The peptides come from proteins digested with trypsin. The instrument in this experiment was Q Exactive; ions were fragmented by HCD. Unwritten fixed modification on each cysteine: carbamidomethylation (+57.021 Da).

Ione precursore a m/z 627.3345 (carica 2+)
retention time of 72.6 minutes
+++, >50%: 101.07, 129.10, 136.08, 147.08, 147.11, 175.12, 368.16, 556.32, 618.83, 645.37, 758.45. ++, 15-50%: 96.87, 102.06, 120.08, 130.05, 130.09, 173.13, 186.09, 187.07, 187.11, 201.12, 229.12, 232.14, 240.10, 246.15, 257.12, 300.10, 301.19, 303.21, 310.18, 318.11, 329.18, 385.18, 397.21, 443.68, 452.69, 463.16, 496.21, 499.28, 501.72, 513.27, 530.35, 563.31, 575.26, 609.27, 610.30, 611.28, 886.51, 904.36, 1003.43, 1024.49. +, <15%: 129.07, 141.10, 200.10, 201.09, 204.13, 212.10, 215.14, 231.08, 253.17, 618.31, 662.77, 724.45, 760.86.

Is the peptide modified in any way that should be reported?
Yes, as follows: cyclisation to pyroglutamate on the N-terminus.

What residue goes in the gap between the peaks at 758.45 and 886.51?
The gap amounts to 128.06; the matching residue is glutamine (Q) at residue mass 128.06.

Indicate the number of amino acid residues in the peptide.
The peptide is 10 residues long.

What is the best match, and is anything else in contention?
* (pyro)-QQQQIDQVKR: 99%

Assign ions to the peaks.
m/z 101.07: imm Q
m/z 175.12: y1
m/z 212.10: a2
m/z 240.10: b2
m/z 303.21: y2
m/z 368.16: b3
m/z 385.18: internal QQQ
m/z 496.21: b4
m/z 563.31: y9-17^2
m/z 618.83: precursor-17^2
m/z 645.37: y5
m/z 758.45: y6
m/z 886.51: y7

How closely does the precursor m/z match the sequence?
Taking 627.3335 as the calculated m/z, the error equals +1.6 ppm.

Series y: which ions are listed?
y1, y2, y5, y6 and y7.

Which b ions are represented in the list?
b2, b3 and b4.

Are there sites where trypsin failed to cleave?
1, on the C-terminal side of K9.